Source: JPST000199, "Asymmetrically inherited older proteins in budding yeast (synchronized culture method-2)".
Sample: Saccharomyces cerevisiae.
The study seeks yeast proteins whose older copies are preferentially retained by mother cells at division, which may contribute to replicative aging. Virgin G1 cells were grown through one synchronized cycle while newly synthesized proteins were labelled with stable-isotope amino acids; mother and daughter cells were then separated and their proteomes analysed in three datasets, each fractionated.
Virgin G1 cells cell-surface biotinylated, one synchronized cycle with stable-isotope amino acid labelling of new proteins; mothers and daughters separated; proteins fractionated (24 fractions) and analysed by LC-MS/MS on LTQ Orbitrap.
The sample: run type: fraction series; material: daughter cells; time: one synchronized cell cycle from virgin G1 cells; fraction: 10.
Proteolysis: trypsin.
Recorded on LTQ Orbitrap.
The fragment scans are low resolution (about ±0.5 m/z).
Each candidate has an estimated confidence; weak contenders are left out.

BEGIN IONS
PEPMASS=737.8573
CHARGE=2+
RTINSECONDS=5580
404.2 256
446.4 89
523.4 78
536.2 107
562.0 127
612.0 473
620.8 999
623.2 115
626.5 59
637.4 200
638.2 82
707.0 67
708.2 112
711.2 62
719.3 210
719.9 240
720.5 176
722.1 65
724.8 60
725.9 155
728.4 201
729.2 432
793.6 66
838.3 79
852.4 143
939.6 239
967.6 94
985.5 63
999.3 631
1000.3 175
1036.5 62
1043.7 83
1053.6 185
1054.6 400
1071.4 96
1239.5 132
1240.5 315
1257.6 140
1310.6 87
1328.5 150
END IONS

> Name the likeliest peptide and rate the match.
SFWDSNTGGLWAK(+6) (prob. 99%)

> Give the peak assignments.
y4	523.4
b4	536.2
y11-H2O²⁺	612.0
y11²⁺	620.8
b5	623.2
y6	637.4
b6-H2O	719.3
prec-H2O²⁺	729.2
b7	838.3
y8	852.4
y9	939.6
y10-H2O	1036.5
y10	1054.6
y11	1240.5

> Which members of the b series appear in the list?
b4, b5 and b7.

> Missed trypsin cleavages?
No missed cleavages.